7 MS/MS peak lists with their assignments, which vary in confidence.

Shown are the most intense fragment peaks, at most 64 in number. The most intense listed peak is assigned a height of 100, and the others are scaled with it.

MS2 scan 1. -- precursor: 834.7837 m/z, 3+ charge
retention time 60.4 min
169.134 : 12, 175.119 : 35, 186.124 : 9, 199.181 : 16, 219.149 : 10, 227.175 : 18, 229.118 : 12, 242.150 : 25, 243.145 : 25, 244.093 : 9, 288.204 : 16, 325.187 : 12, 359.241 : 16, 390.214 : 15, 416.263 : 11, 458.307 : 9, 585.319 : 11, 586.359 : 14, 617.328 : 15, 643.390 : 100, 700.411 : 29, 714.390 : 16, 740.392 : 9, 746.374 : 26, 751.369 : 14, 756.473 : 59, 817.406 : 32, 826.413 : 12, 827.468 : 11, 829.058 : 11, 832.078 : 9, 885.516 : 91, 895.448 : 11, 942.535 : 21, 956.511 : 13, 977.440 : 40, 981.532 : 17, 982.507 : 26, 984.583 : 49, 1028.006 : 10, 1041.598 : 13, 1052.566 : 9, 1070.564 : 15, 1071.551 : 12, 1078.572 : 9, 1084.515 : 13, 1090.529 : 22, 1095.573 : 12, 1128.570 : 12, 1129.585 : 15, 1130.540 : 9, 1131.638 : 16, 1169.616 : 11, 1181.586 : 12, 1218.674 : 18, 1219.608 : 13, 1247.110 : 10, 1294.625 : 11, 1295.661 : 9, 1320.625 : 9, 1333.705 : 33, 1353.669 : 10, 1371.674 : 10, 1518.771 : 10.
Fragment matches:
- y1 +R, 175.119
- y2 +L, 288.204
- y3 +A, 359.241
- y4 +V, 458.307
- y5 +Q, 586.359
- y6 +G, 643.390
- y7 +L, 756.473
- y8 +E, 885.516
- y9 +V, 984.583
- y10 +F, 1131.638
- y11 +S, 1218.674
- y12 +D, 1333.705
- b2 +[Carbamidomethyl]-GK, 243.145
- b3 +F, 390.214
- b6 +PVQ, 714.390
- b7 +L, 827.468
- b8 +E, 956.511
- b9 +N, 1070.564
- b10 +V, 1169.616
- b10^2+, 585.319
- b12 +DS, 1371.674
- b13 +F, 1518.771
- b9-18, 1052.566
- b12-18, 1353.669
- b13-17^2+, 751.369
- internal-VE, 229.118
- internal-QL, 242.150
- internal-EN, 244.093
- internal-PVQ, 325.187
Match: [Carbamidomethyl]-GKFPVQLENVDSFVELGQVALR (prob. 0.65); or GK[Carbamidomethyl]FPVQLENVDSFVELGQVALR (prob. 0.05)
The fragments leave the site open.

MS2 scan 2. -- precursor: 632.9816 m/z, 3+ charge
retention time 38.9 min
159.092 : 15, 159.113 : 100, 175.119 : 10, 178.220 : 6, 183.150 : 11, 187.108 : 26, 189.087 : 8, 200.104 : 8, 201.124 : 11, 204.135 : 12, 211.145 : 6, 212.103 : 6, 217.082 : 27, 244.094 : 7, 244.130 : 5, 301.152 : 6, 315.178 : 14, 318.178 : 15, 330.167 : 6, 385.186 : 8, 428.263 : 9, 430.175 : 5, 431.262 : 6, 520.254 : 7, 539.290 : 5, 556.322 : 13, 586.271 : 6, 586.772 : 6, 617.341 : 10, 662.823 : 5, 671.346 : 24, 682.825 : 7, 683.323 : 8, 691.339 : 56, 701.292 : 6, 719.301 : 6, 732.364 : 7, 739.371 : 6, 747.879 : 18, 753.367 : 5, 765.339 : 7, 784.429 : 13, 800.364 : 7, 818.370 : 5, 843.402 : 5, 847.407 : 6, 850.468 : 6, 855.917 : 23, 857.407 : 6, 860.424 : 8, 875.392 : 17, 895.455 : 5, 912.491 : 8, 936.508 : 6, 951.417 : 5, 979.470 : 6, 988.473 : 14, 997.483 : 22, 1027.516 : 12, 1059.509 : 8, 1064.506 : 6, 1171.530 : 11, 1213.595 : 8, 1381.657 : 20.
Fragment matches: no assignments
Match: no peptide assigned

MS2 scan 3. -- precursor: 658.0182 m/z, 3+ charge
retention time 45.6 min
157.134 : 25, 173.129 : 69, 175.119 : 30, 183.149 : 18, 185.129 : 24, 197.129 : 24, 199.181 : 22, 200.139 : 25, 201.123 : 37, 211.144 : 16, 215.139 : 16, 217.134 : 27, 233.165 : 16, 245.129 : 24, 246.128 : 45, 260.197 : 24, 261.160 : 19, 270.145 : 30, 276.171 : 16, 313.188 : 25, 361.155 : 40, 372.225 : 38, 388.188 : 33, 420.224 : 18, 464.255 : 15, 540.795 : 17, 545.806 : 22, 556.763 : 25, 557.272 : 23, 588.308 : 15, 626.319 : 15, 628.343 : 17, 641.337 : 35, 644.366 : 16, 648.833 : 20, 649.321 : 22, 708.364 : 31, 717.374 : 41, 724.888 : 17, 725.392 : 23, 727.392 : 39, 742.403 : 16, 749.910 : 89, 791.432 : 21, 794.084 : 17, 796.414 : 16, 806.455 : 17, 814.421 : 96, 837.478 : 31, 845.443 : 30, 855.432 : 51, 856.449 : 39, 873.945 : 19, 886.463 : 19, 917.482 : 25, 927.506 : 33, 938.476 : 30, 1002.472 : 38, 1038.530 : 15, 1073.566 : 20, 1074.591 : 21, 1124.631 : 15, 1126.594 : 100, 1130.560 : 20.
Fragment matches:
- y4, 372.225
- y7 +ELQ, 742.403
- y10 +PLC[Propionamide], 1126.594
- y13^2+ +PFK, 749.910
- y14^2+ +I, 806.455
- y15^2+ +C[Carbamidomethyl], 886.463
- b2 +SL, 201.123
- b3 +C[Carbamidomethyl], 361.155
- y2-18, 200.139
- a2, 173.129
Match: SLC[Carbamidomethyl]IPFKPLC[Propionamide]ELQPGAK (prob. 0.40)

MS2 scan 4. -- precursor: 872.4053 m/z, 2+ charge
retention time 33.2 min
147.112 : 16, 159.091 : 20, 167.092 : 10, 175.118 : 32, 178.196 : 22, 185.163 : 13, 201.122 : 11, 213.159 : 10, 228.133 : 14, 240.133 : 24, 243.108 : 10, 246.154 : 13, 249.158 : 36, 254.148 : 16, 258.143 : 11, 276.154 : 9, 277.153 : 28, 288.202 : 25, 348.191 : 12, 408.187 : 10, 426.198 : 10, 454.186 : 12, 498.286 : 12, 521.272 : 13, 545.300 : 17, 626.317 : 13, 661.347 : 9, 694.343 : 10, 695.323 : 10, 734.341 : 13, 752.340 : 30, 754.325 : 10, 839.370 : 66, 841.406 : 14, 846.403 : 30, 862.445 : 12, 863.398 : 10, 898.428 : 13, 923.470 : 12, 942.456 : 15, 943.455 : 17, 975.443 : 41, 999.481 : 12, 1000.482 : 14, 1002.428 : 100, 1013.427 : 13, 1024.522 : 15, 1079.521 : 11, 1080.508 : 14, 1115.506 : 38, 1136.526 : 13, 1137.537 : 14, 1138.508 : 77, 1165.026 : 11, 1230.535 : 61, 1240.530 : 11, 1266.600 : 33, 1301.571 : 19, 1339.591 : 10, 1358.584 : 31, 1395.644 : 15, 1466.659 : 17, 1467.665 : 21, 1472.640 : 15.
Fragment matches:
- y1 +K, 147.112
- y4 +C[Carbamidomethyl]TL, 521.272
- y5 +C[Propionamide], 695.323
- y6 +G, 752.340
- y7 +S, 839.370
- y8 +Y, 1002.428
- y9 +I, 1115.506
- y10 +D, 1230.535
- y11 +A, 1301.571
- y12 +G, 1358.584
- y13 +N, 1472.640
- y6-18, 734.341
- b3-18, 254.148
- b5-17, 426.198
- b10-17, 975.443
- precursor-18^2+, 863.398
- internal-NGA, 243.108
Match: ASLNGADIYSGC[Propionamide]C[Carbamidomethyl]TLK (prob. 0.90)

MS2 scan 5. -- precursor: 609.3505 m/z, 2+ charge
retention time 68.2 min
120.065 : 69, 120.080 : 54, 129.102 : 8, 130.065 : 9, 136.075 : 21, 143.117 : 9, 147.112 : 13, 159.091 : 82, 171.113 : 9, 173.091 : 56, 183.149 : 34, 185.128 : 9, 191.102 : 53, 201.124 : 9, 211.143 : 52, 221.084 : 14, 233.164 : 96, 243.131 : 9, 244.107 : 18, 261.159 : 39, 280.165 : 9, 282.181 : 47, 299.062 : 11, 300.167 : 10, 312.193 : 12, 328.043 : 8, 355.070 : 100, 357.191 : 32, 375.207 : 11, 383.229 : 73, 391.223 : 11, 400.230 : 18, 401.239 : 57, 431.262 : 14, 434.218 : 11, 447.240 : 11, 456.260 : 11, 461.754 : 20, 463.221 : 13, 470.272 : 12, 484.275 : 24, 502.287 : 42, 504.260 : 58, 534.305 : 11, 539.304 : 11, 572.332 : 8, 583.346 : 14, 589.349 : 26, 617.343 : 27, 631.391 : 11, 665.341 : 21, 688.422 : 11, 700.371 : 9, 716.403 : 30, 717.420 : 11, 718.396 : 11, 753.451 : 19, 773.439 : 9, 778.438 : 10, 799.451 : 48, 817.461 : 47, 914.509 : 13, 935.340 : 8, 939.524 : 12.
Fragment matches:
- y1 +T, 120.065
- y2 +A, 191.102
- y4 +PL, 401.239
- y5 +T, 502.287
- b2 +FL, 261.159
- b3 +W, 447.240
- b4 +G, 504.260
- b5 +I, 617.343
- b6 +V, 716.403
- b7 +T, 817.461
- b8 +P, 914.509
- y2-18, 173.091
- y4-18, 383.229
- y5-18, 484.275
- y6-18, 583.346
- y8-18, 753.451
- y9-18, 939.524
- b7-18, 799.451
- a2, 233.164
- a5, 589.349
- internal-GI-28, 143.117
- internal-GI, 171.113
- internal-PL-28, 183.149
- internal-LA, 185.128
- internal-VT, 201.124
- internal-PL, 211.143
- internal-WG, 244.107
- internal-PLA, 282.181
- internal-LW, 300.167
- internal-TPL, 312.193
- internal-LWG, 357.191
- internal-WGIV, 456.260
- internal-LWGI, 470.272
- F immonium, 120.080
- W immonium, 159.091
Match: FLWGIVTPLAT (prob. 0.99)

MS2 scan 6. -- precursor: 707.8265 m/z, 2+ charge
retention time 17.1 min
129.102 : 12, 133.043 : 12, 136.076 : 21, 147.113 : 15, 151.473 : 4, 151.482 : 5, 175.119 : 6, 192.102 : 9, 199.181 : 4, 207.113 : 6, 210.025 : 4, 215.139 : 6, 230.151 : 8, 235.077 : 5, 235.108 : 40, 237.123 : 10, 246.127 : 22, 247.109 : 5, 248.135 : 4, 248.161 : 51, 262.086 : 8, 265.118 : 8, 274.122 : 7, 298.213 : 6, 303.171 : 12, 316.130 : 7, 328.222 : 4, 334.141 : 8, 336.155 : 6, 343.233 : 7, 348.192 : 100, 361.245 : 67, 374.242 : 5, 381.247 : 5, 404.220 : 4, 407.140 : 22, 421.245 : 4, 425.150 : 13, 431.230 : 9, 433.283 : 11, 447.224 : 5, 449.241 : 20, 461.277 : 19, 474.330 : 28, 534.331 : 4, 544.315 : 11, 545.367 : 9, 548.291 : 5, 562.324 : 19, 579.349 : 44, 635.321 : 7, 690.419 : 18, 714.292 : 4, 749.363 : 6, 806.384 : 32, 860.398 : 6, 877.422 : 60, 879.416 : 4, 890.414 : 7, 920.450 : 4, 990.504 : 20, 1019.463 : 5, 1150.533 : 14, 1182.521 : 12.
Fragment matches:
- y1 +K, 147.113
- y3 +NI, 374.242
- y4 +C[Propionamide], 548.291
- y5 +S, 635.321
- y6 +N, 749.363
- y7 +G, 806.384
- y8 +A, 877.422
- y9 +I, 990.504
- y10 +C[Carbamidomethyl], 1150.533
- b2 +YT, 265.118
- b3 +C[Carbamidomethyl], 425.150
- y1-18, 129.102
- y8-17, 860.398
- b2-18, 247.109
- b3-18, 407.140
- a2, 237.123
- C(cam) immonium, 133.043
- Y immonium, 136.076
Match: YTC[Carbamidomethyl]IAGNSC[Propionamide]NIK (prob. 0.90)

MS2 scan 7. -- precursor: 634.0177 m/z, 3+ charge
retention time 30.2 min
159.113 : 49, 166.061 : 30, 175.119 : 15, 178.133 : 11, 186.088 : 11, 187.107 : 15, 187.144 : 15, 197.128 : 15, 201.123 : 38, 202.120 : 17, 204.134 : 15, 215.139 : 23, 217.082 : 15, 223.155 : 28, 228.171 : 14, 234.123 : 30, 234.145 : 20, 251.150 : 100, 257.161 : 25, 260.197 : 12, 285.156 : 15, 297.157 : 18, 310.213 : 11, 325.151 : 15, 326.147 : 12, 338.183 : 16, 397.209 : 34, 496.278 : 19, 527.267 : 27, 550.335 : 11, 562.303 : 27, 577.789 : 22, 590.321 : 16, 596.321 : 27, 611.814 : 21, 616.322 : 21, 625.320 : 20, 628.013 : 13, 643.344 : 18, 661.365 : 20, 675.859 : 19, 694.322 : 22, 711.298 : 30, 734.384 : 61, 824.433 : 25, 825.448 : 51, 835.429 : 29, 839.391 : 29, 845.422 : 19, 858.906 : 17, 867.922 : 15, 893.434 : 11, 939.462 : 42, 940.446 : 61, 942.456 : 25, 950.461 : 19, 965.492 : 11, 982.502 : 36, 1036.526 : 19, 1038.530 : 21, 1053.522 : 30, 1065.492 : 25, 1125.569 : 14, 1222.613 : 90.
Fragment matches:
- y2 +LK, 260.197
- y4 +C[Propionamide]Q, 562.303
- y5 +V, 661.365
- y6 +Y, 824.433
- y7 +D, 939.462
- y8 +V, 1038.530
- y9 +S, 1125.569
- y10 +P, 1222.613
- y10^2+, 611.814
- y11^2+ +K, 675.859
- y14^2+ +SLV, 825.448
- y15^3+ +H, 596.321
- b2 +LH, 251.150
- b3 +S, 338.183
- b5 +LV, 550.335
- a2, 223.155
- precursor-18^3+, 628.013
Match: LHSLVKPSVDYVC[Propionamide]QLK (prob. 0.75)

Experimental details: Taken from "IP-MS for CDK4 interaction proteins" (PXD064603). Material from Homo sapiens was analysed. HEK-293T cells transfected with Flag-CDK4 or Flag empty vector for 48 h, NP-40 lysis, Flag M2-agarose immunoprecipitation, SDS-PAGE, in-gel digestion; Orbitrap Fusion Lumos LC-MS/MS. Sample details: strain: HEK-293T; material: cells; genotype: Flag empty vector; treatment: anti-Flag immunoprecipitation; time: 48 h after transfection; extract: Flag M2-agarose pull-down, SDS-PAGE. The protease here was trypsin. Spectra from Orbitrap Fusion Lumos, fragmentation method HCD.